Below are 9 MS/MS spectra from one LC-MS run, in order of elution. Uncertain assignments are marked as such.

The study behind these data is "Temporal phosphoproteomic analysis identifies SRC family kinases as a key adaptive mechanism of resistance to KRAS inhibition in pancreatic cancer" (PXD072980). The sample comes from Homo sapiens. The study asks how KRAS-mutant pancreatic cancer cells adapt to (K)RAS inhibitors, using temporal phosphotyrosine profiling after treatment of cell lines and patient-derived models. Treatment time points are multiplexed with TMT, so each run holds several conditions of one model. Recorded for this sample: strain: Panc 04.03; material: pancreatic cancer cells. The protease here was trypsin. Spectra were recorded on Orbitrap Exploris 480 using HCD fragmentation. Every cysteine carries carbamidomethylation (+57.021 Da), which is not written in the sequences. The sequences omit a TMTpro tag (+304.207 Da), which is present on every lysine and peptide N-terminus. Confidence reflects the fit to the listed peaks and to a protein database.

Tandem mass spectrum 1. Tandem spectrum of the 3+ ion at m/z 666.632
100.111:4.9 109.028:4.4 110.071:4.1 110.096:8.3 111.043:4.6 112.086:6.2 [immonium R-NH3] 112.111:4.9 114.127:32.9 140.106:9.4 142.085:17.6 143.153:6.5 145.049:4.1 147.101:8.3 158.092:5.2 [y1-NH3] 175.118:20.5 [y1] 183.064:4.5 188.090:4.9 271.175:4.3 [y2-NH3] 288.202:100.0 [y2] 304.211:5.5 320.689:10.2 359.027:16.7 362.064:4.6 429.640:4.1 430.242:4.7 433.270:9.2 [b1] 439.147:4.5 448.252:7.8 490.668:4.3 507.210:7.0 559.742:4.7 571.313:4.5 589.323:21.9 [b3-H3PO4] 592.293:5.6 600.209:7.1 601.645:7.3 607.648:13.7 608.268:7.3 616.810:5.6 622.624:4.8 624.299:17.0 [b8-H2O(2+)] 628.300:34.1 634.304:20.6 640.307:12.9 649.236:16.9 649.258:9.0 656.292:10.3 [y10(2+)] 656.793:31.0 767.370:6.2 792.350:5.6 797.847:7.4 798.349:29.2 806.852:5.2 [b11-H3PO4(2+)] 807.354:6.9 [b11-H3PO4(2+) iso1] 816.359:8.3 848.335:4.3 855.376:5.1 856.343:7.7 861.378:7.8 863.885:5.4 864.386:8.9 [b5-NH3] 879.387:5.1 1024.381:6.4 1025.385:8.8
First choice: QSS[+79.9663]PPRNNY[+79.9663]SDLR, 65% or QS[+79.9663]SPPRNNY[+79.9663]SDLR, 15%
The fragments leave the site open.
Protein match: Uncharacterized protein C6orf132 (C6orf132, Q5T0Z8); Location: 1009-1021; Species: Homo sapiens

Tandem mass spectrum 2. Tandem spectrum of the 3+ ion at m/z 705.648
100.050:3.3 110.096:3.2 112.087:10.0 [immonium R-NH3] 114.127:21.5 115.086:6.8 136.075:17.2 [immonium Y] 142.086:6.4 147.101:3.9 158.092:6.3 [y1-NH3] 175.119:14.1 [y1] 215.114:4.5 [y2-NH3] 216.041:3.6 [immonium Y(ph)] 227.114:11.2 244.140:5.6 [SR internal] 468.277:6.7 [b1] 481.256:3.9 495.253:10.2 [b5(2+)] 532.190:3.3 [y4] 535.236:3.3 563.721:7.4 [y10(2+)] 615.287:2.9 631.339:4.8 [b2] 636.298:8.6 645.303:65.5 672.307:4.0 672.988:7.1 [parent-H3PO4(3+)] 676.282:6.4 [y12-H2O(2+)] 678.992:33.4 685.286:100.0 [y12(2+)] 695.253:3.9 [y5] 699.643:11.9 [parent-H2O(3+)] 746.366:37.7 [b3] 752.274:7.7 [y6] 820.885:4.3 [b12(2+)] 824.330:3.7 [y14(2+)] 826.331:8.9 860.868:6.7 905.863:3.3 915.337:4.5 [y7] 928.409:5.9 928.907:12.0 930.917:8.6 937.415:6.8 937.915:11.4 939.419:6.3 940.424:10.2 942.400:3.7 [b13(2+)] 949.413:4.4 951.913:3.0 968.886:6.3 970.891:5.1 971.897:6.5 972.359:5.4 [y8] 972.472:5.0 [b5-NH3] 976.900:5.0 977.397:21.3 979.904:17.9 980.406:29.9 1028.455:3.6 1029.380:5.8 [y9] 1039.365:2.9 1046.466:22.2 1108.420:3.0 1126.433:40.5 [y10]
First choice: YYDSRPGGYGYGY[+79.9663]GR, 80% or YYDSRPGGYGY[+79.9663]GYGR, 15%
The fragments leave the site open.
Protein match: RNA-binding protein 3 (RBM3, P98179); Location: 117-131; Species: Homo sapiens

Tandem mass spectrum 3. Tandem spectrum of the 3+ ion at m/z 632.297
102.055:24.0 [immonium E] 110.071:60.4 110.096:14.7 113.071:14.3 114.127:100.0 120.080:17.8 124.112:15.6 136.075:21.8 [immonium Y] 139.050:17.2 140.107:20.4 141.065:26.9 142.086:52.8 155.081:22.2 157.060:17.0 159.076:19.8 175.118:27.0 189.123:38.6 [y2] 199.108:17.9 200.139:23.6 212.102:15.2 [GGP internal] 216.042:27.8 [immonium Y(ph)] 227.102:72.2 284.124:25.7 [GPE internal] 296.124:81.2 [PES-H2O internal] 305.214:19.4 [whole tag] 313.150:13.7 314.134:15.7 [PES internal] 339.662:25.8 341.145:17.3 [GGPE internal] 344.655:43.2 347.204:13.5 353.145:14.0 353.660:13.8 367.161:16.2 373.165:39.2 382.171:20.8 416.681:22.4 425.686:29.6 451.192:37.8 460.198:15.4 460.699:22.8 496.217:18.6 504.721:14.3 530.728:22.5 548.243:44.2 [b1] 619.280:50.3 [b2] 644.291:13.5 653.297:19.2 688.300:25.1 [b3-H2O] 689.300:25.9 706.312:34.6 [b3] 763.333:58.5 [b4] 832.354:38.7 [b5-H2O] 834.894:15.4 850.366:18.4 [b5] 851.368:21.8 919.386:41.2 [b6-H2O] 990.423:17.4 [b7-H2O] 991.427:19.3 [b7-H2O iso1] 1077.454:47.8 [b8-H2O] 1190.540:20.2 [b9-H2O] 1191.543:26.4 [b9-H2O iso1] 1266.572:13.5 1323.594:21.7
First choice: Y[+79.9663]ASGSSASLGGPESAVA, 90%
Bond coverage: 6 of 16; Protein match: Plectin (PLEC, Q15149); Location: 4668-4684; Species: Homo sapiens

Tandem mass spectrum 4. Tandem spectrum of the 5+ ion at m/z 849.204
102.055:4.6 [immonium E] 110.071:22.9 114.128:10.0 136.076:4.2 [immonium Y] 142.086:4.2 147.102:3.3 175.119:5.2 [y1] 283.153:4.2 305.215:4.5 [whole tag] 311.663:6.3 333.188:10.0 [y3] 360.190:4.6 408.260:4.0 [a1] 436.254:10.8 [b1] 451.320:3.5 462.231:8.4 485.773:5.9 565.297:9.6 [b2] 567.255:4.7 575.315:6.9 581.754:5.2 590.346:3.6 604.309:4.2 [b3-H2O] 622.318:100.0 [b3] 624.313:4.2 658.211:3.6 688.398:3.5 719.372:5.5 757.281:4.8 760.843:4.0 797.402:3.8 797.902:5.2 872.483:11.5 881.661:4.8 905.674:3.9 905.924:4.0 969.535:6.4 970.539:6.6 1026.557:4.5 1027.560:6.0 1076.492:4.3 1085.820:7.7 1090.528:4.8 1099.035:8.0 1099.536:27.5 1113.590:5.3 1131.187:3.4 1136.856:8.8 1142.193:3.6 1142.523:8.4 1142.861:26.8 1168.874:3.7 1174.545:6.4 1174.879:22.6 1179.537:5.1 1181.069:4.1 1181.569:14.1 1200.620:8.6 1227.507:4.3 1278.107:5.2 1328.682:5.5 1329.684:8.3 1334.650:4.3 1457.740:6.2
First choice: MEGM[+15.9949]TNGVAVGQQPSTGLSDISAQVQQY[+79.9663]QQFLDASR, 55%

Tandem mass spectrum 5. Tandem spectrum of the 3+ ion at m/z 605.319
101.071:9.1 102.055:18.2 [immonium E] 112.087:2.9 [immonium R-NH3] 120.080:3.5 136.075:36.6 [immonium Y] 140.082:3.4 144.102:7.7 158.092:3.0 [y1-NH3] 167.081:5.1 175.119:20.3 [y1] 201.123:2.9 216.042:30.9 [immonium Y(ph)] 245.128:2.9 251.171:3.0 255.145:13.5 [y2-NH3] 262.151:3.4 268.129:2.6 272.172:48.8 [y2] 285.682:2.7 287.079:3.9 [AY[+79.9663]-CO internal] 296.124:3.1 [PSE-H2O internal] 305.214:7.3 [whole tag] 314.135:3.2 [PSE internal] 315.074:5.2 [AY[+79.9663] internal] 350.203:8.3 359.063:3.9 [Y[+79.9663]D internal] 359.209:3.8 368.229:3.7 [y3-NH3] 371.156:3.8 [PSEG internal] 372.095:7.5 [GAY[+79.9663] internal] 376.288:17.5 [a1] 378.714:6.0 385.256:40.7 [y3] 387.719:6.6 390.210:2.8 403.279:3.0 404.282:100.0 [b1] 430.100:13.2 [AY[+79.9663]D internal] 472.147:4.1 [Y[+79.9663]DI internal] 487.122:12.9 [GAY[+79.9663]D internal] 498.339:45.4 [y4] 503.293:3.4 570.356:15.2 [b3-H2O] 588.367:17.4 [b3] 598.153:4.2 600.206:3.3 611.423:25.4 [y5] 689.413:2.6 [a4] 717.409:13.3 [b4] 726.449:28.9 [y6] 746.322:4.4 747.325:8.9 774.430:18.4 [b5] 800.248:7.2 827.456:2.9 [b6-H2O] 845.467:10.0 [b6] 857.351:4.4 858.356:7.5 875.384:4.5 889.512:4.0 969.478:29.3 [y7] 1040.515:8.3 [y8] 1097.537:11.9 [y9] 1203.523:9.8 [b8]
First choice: VPSEGAY[+79.9663]DIILPR, 99%
Bond coverage: 11 of 12; Protein match: G-protein coupled receptor family C group 5 member C (GPRC5C, Q9NQ84); Location: 381-393; Species: Homo sapiens

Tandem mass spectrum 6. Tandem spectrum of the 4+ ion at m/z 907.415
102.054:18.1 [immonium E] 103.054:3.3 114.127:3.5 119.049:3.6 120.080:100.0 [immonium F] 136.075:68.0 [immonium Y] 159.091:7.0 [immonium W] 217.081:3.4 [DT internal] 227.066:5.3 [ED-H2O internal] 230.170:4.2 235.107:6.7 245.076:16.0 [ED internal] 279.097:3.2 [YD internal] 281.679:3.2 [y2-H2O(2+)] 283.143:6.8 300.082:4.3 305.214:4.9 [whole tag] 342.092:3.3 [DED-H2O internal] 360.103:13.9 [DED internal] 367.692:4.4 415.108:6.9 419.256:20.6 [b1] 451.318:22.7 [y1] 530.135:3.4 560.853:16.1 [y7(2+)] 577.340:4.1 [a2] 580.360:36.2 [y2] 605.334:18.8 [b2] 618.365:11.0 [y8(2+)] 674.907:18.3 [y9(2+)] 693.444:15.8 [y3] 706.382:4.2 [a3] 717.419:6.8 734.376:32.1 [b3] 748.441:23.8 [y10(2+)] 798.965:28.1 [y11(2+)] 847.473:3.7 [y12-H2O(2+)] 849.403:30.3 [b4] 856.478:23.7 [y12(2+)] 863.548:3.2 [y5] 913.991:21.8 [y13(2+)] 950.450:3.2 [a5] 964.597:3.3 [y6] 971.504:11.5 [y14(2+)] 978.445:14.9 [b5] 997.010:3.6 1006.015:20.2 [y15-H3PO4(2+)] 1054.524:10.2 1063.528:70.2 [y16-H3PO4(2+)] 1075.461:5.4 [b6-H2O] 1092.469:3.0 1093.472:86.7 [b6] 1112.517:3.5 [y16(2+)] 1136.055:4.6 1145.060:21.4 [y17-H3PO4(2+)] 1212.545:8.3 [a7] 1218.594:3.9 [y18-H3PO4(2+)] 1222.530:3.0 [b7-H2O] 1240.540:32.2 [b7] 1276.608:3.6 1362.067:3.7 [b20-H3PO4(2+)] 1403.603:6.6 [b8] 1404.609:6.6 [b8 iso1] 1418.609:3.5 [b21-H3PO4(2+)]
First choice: NWEDEDFYDS[+79.9663]DDDTFLDRTGLIEK, 99%
Bond coverage: 21 of 23; Protein match: Kanadaptin (SLC4A1AP, Q9BWU0); Location: 403-426; Species: Homo sapiens

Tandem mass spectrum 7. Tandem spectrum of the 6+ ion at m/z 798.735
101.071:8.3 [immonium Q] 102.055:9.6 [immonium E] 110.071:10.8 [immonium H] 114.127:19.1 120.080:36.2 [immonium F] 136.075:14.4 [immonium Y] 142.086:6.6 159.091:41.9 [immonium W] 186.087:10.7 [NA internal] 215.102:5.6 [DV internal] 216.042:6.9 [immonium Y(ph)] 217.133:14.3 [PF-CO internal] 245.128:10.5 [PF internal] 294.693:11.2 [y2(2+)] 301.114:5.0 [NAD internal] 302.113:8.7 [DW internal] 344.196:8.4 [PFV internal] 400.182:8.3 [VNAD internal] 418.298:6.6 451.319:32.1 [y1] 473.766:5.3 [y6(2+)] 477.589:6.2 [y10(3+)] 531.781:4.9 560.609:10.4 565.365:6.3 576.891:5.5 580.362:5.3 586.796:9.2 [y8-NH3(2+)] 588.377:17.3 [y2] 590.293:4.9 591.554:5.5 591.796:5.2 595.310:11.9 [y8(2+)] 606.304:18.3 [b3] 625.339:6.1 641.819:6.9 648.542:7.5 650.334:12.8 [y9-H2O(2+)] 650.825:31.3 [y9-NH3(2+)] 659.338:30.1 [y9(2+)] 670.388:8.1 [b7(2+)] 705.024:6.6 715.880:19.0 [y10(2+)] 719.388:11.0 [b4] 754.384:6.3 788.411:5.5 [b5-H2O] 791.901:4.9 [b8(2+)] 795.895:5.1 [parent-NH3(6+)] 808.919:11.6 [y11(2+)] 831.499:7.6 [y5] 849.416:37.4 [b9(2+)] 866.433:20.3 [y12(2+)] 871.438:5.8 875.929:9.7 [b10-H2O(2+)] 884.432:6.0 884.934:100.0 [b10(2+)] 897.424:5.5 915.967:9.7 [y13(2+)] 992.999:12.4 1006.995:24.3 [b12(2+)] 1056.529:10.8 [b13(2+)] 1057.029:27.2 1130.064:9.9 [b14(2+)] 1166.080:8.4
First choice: EGDLSTKY[+79.9663]DAPFVFAEVNADVVDWIQQDDGSVHK, 99%
Bond coverage: 19 of 33; Protein match: Protein-glutamine gamma-glutamyltransferase 2 (TGM2, P21980); Location: 381-414; Species: Homo sapiens

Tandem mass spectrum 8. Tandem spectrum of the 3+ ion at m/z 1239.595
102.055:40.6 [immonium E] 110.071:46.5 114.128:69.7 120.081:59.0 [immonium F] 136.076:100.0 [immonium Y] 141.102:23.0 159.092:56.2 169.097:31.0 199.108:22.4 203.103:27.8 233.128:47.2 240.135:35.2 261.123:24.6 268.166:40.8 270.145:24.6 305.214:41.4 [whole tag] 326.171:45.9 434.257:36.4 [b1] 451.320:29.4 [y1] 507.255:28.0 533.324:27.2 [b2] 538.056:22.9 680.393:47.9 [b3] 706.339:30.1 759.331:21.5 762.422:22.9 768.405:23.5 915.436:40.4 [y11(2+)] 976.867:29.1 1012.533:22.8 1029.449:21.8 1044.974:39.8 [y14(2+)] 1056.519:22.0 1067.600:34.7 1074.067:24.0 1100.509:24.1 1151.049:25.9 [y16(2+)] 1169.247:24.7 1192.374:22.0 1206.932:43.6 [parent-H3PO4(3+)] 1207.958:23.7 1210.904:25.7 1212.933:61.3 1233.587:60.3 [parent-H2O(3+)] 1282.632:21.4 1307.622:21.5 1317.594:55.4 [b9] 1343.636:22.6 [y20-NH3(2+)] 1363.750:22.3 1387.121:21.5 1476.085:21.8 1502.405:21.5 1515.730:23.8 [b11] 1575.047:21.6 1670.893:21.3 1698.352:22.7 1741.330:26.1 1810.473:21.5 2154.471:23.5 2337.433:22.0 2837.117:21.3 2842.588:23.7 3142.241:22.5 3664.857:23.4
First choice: EVFSSCSSEVVLSGDDEEYQRIY[+79.9663]TTK, 65% or EVFSSCSSEVVLSGDDEEY[+79.9663]QRIYTTK, 25%
The fragments leave the site open.
Protein match: Neuroblast differentiation-associated protein AHNAK (AHNAK, Q09666); Location: 103-128; Species: Homo sapiens

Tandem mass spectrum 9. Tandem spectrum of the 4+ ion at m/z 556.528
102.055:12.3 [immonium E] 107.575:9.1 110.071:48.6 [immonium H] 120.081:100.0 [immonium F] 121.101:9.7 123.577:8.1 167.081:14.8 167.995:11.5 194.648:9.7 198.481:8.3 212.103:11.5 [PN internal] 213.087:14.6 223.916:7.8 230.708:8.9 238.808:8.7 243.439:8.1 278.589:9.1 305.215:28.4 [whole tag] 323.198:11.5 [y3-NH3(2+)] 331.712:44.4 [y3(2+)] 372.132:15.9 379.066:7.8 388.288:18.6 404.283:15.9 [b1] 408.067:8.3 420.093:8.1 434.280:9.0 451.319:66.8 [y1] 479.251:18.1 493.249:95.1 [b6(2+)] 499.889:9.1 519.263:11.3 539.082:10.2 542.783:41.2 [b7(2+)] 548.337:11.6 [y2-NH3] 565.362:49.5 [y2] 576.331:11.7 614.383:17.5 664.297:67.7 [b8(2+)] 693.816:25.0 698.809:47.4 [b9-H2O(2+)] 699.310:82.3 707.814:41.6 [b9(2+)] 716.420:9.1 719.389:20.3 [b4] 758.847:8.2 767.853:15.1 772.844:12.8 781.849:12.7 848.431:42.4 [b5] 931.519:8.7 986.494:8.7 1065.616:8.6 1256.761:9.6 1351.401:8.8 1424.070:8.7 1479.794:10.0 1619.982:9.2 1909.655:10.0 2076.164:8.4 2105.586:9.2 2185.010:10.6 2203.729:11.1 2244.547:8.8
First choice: VGEEEHVY[+79.9663]SFPNK, 99%
Bond coverage: 10 of 12; Protein match: Paxillin (PXN, P49023); Location: 111-123; Species: Homo sapiens